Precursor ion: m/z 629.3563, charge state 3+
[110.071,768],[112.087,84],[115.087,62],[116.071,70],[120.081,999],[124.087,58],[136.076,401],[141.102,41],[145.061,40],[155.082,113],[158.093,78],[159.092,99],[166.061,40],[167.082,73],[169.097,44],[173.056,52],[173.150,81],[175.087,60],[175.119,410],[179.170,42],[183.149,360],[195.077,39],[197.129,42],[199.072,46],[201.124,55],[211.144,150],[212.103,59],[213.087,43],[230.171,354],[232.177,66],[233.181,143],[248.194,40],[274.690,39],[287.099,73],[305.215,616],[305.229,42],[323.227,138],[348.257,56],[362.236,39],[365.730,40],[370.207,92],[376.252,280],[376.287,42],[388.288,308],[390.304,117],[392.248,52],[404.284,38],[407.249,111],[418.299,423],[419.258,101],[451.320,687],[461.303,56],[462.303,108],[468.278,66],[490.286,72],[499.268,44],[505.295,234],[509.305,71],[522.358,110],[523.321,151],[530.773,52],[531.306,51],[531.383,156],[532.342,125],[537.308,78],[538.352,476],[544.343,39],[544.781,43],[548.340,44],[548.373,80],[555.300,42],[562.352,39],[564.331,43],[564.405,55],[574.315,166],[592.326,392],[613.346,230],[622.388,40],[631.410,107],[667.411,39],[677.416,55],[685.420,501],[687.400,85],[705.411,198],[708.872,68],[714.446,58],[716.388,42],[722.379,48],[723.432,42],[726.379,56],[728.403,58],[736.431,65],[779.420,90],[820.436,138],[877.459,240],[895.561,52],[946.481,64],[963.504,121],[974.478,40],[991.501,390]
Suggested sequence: [+304.2071]-AESLN[+0.9840]GNPLFSK[+304.2071] (99%)
Theoretical neutral mass: 1885.0442 Da | Precursor neutral mass: 1885.047 Da
Peaks accounted for: 120.08: imm(F) | 451.32: y1 | 305.22: tag ion | 685.42: y3 | 538.35: y2 | 592.33: b3 | 991.50: b7 | 376.25: b1 | 877.46: b6 | 505.30: b2 | 705.41: b4 | 574.32: b3-H2O | 820.44: b5 | 963.50: a7 | 687.40: b4-H2O | 287.10: N[+0.9840]GN internal | 348.26: a1 | 677.42: a4 | 895.56: y5 | 564.33: a3 | 974.48: b7-NH3 | 667.41: y3-H2O

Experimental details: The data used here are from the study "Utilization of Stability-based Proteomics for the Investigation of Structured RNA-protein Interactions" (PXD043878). Organism(s): Homo sapiens. Recorded for this sample: strain: LNCaP; material: nuclear lysate. Proteins were subjected to digestion with trypsin. Acquired on Orbitrap Exploris 480 with HCD.